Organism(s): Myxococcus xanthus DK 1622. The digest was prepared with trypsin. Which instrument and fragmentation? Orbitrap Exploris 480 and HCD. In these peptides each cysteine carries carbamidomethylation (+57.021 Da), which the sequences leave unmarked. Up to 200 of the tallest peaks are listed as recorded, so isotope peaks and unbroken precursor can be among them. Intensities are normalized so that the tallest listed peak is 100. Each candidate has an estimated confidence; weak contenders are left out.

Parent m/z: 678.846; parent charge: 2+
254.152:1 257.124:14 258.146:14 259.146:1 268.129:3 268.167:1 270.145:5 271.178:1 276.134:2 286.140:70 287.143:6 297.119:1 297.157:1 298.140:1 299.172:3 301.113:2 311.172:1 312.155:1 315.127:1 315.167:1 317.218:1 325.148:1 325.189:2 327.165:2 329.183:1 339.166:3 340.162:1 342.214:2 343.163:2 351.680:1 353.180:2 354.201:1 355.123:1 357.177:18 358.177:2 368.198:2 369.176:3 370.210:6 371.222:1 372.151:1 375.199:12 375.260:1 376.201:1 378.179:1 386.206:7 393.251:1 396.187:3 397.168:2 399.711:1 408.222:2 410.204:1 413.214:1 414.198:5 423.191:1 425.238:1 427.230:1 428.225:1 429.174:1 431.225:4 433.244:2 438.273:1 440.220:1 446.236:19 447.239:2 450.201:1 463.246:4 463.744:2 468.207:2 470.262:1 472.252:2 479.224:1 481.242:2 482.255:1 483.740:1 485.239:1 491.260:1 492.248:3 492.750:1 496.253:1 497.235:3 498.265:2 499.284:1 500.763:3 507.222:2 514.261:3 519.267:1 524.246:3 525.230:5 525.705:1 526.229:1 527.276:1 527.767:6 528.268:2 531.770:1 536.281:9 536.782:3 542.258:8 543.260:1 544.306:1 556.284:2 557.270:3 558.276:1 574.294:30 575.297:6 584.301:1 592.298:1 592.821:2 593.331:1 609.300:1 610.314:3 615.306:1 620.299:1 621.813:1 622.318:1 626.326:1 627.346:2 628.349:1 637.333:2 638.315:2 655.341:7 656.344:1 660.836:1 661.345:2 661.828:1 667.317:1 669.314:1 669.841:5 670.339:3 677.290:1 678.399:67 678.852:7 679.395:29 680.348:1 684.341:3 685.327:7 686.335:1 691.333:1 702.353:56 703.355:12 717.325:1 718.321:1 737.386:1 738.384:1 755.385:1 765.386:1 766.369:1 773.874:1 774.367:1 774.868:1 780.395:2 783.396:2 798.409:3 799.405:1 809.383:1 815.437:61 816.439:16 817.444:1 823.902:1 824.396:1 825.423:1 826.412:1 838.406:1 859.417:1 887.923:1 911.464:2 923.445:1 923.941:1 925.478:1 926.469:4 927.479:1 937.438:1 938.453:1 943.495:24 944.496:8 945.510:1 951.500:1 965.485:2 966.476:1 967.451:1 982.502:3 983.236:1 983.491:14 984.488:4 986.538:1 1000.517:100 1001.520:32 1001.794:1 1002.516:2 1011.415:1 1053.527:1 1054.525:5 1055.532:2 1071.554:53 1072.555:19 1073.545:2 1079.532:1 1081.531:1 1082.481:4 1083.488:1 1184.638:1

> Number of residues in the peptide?
The peptide has 13 residues.

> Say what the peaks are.
y3 +EAR 375.199; y4 +A 446.236; y5 +Q 574.294; y6 +Q 702.353; y6^2 351.680; y7 +L 815.437; y7^2 408.222; y8 +Q 943.495; y8^2 472.252; y9 +G 1000.517; y9^2 500.763; y10 +A 1071.554; y10^2 536.281; y11 +L 1184.638; y11^2 592.821; b3 +DGL 286.140; b4 +A 357.177; b5 +G 414.198; b6 +Q 542.258; b7 +L 655.341; b8 +Q 783.396; b9 +Q 911.464; b10 +A 982.502; y4-18 428.225; y5-18 556.284; y5-17 557.270; y6-18 684.341; y6-17 685.327; y7-17 798.409; y7-17^2 399.711; y8-18 925.478; y8-17 926.469; y8-18^2 463.246; y9-17 983.491; y9-17^2 492.248; y10-17 1054.525; y10-18^2 527.276; y10-17^2 527.767; b3-18 268.129; b4-18 339.166; b5-18 396.187; b6-18 524.246; b6-17 525.230; b7-18 637.333; b7-17 638.315; b8-18 765.386; b8-17 766.369; a3 258.146; a4 329.183; a5 386.206; a6 514.261; a7 627.346; prec-18^2 669.841; int QQ 257.124; int GQL 299.172; int QLQ 370.210; int GQLQ 427.230; int QLQQ 498.265; a3 isotope 259.146; b3 isotope 287.143; b4 isotope 358.177; y3 isotope 376.201; y4 isotope 447.239; y8-18^2 isotope 463.744; y9-17^2 isotope 492.750; b6-17 isotope 526.229; y10-17^2 isotope 528.268; y10^2 isotope 536.782; b6 isotope 543.260; y5-17 isotope 558.276; y5 isotope 575.297; a7 isotope 628.349; b7 isotope 656.344; prec-18^2 isotope 670.339; y6-17 isotope 686.335; y6 isotope 703.355; y7 isotope 816.439; y7 2nd isotope 817.444; y8-17 isotope 927.479; y8 isotope 944.496; y9-17 isotope 984.488; y9 isotope 1001.520; y9 2nd isotope 1002.516; y10-17 isotope 1055.532; y10 isotope 1072.555

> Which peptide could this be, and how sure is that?
DGLAGQLQQAEAR 0.99

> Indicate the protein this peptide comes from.
Adventurous-gliding motility protein Z (aglZ, Q1D823), residues 1108 to 1120.